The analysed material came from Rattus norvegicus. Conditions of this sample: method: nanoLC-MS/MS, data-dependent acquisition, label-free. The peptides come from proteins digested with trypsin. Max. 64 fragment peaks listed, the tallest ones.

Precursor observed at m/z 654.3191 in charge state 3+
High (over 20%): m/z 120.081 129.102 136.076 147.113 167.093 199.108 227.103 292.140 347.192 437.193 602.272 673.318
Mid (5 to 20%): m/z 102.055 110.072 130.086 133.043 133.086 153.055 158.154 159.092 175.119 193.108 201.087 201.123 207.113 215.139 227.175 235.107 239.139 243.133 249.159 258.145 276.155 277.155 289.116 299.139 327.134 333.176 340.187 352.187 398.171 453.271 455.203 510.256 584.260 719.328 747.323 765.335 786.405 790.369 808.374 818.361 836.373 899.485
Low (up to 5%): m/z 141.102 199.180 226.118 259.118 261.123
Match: (+57.02)-HPYFYAPELLYYAEK
ID confidence: uncertain
Not ruled out: H(+57.02)PYFYAPELLYYAEK [outside chance]
Measured neutral mass: 1959.935 Da
What each peak is for the first candidate:
  147.113 y1
  276.155 y2
  347.192 y3
  510.256 y4
  673.318 y5
  786.405 y6
  899.485 y7
  292.140 b2
  455.203 b3
  602.272 b4
  765.335 b5
  836.373 b6
  129.102 y1-H2O
  130.086 y1-NH3
  258.145 y2-H2O
  437.193 b3-H2O
  584.260 b4-H2O
  747.323 b5-H2O
  818.361 b6-H2O
  167.093 a1
  808.374 a6
  199.108 internal PE-CO
  199.180 internal LL-CO
  201.087 internal AE
  207.113 internal YA-CO
  215.139 internal EL-CO
  227.103 internal PE
  227.175 internal LL
  235.107 internal YA
  243.133 internal EL
  249.159 internal LY-CO
  261.123 internal PY
  277.155 internal LY
  299.139 internal YY-CO
  327.134 internal YY
  340.187 internal PEL
  398.171 internal YYA
  453.271 internal PELL
  102.055 E immonium
  110.072 H immonium
  120.081 F immonium
  136.076 Y immonium